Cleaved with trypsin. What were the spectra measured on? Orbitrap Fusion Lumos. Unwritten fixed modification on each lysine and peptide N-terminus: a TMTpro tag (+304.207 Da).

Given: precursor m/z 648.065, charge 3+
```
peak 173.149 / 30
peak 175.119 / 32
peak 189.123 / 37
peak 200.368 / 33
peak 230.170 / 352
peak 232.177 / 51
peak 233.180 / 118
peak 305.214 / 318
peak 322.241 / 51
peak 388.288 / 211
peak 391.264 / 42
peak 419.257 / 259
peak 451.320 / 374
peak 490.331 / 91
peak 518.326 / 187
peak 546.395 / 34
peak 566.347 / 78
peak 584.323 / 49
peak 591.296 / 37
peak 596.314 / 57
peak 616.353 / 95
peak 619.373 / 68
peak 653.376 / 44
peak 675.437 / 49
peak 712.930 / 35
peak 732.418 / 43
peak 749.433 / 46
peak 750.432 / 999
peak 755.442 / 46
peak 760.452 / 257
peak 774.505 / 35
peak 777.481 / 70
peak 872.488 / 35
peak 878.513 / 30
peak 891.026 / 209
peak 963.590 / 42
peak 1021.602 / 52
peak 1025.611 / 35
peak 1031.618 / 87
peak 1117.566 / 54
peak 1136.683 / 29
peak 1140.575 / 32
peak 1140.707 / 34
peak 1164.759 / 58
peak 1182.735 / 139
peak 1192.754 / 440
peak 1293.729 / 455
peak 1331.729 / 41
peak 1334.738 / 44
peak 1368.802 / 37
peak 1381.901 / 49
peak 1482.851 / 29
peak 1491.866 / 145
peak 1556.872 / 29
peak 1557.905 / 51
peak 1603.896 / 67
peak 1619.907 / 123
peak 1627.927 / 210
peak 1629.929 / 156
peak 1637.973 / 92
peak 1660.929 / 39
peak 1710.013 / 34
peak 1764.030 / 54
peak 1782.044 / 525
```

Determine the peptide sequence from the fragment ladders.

Converting the precursor at m/z 648.065 (3+) to neutral mass gives 1941.173 Da.

y ions: C-terminus first, starting mass water plus a proton (19.018):
y1 451.320: +432.302 = K(+304.21)
y2 566.347: +115.027 = D
y3 653.376: +87.029 = S
y4 750.432: +97.056 = P
y5 1182.735: +432.303 = K(+304.21)
From the last y ion to the intact peptide (MH+): 759.45 = residues left unassigned

b ions: N-terminus first, starting mass one proton (1.007):
b1 419.257: +418.250 = N with the terminal +304.21
b2 518.326: +99.069 = V
b4 760.452: +242.126 = a gap (could be E + L/I, in either order)
b5 1192.754: +432.302 = K(+304.21)
b? 1491.866: +299.112 = residues left unassigned
From the last b ion to the whole peptide (MH+ - H2O): 432.30 = K(+304.21)

The steps fix NV{242.126}KPSDK, where a mass stands for residues that they leave open.

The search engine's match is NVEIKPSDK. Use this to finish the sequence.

EI weighs 242.127, for the gap of 242.126.
Calculated mass 1941.172 Da; observed 1941.173 Da.

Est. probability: 0.99
What each peak is:
m/z 305.214: tag ion
m/z 391.264: a1
m/z 419.257: b1
m/z 451.320: y1
m/z 490.331: a2
m/z 518.326: b2
m/z 546.395: internal IK
m/z 566.347: y2
m/z 619.373: a3
m/z 653.376: y3
m/z 675.437: internal EIK
m/z 712.930: y7(2+)
m/z 732.418: y4-H2O
m/z 750.432: y4
m/z 760.452: b4
m/z 774.505: internal VEIK
m/z 1164.759: a5
m/z 1182.735: y5
m/z 1192.754: b5
m/z 1491.866: b8